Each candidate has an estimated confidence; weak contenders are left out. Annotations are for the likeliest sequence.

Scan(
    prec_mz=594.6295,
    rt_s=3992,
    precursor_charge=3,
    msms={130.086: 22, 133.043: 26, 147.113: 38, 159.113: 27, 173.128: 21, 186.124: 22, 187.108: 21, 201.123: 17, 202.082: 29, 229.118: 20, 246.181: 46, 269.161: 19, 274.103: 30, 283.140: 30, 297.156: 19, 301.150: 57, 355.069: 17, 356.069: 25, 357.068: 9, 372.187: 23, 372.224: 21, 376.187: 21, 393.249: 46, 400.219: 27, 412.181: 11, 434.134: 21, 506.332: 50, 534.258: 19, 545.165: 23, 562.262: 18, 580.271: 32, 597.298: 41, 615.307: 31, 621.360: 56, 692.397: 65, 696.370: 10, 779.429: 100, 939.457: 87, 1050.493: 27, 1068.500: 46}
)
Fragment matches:
m/z 147.113: y1
m/z 246.181: y2
m/z 393.249: y3
m/z 506.332: y4
m/z 621.360: y5
m/z 692.397: y6
m/z 779.429: y7
m/z 939.457: y8
m/z 1068.500: y9
m/z 187.108: b2
m/z 301.150: b3
m/z 400.219: b4
m/z 615.307: b7
m/z 130.086: y1-17
m/z 1050.493: y9-18
m/z 283.140: b3-18
m/z 597.298: b7-18
m/z 696.370: b8-18
m/z 159.113: a2
m/z 372.224: a4
m/z 201.123: internal VE-28
m/z 202.082: internal SN
m/z 229.118: internal VE
m/z 274.103: internal SAD
m/z 372.187: internal SNVA
m/z 376.187: internal DLF
m/z 434.134: internal C(+57.02)SAD
m/z 133.043: C(cam) immonium
Plausible peptides:
  VSNVAGSVEC(+57.02)SADLFVK [secure, 99%]
Modified residues: carbamidomethylation on C10
Molecular formula: C76H124N20O27S
Theoretical neutral mass: 1780.8666 Da
Error: +0.1 ppm
Cleavages seen: 13 of 16
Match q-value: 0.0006
Protein match: Titin (Ttn, A2ASS6)
Taxon: Mus musculus
Stretches of unproven order: V1-S2, A5-S7

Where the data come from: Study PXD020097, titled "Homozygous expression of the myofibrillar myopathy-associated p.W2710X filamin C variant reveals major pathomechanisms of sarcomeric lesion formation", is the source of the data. The analysed material came from Mus musculus. Conditions of this sample: material: soleus muscle fiber sarcoplasm, laser-microdissected; extract: tryptic digest. The protein sample was treated with trypsin for digestion. Measurements were performed with Q Exactive as the instrument.